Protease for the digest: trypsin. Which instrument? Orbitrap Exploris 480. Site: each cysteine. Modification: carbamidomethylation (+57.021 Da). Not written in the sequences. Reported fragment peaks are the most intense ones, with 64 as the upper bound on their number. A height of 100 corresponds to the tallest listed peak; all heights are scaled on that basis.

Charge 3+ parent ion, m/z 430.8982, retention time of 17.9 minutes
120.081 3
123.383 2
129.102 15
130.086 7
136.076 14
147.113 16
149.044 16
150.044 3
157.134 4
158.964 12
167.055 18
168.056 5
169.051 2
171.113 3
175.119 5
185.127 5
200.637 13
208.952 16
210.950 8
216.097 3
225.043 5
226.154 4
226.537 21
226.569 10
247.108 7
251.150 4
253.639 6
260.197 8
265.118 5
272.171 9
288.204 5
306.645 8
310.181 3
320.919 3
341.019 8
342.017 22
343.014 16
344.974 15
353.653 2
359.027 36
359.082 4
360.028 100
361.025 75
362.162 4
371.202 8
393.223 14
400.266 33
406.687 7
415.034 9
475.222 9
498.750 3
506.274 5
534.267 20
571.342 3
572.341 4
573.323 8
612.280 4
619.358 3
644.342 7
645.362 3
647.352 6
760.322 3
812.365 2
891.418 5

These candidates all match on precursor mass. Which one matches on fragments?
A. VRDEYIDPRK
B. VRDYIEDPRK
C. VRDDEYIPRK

Selected: B, VRDYIEDPRK.

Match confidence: 98%
Annotated peaks:
  147.113 y1 +K
  400.266 y3 +PR
  200.637 y3^2+
  644.342 y5 +ED
  371.202 b3 +VRD
  534.267 b4 +Y
  647.352 b5 +I
  891.418 b7 +ED
  129.102 y1-H2O
  130.086 y1-NH3
  120.081 b2-NH3^2+
  506.274 a4
  619.358 a5
  136.076 Y immonium